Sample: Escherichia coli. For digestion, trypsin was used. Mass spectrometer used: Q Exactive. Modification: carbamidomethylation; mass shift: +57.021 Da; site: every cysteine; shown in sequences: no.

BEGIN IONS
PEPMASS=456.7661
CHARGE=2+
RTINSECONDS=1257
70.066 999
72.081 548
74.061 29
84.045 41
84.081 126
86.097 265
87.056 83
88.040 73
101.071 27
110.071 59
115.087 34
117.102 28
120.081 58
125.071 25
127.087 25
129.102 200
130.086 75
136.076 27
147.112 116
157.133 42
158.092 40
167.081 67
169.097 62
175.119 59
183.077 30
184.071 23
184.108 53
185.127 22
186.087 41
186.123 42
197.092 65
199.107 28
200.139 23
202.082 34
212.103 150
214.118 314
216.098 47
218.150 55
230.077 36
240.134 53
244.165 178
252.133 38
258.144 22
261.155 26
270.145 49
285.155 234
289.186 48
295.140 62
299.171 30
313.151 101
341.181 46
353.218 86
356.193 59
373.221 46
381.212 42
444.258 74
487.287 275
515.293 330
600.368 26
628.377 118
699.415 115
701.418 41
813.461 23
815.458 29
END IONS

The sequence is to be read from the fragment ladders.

With a charge of 2+, the precursor at m/z 456.7661 amounts to 911.518 Da as a neutral molecule.

y ladder, read from the C-terminal end, beginning with water plus a proton (19.018):
y1 175.119: +156.101 = R
y3 373.221: +198.102 = a gap that could be P + T
y4 444.258: +71.037 = A
y5 515.293: +71.035 = A
y6 628.377: +113.084 = L/I
y7 699.415: +71.038 = A
y8 813.461: +114.046 = N
MH+ exceeds the last y ion by 99.06, corresponding to V

Starting from a proton (1.007), the b series reads from the N-terminus:
b2 214.118: +213.111 = a gap that could be G + R, or N + V
b3 285.155: +71.037 = A

From these steps alone: VNALAA(198.102 Da)R. Leu and Ile weigh the same, so both are written L.

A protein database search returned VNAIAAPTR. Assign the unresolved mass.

PT weighs 198.100, for the gap of 198.102.
Total: 911.519 Da calculated, 911.518 Da from the precursor.

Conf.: very high, 99%
Matched peaks: 70.07 imm(P) | 72.08 imm(V) | 74.06 imm(T) | 86.10 imm(L/I) | 87.06 imm(N) | 157.13 int. AI-CO | 158.09 y1-NH3 | 169.10 int. AP | 175.12 y1 | 185.13 int. AI | 186.09 int. NA | 186.12 a2 | 197.09 b2-NH3 | 199.11 int. PT | 214.12 b2 | 240.13 int. AAP | 252.13 int. APT-H2O | 270.15 int. APT | 285.16 b3 | 299.17 int. NAI | 341.18 int. AAPT | 353.22 int. IAAP | 356.19 y3-NH3 | 373.22 y3 | 381.21 b4-NH3 | 444.26 y4 | 515.29 y5 | 628.38 y6 | 699.42 y7 | 813.46 y8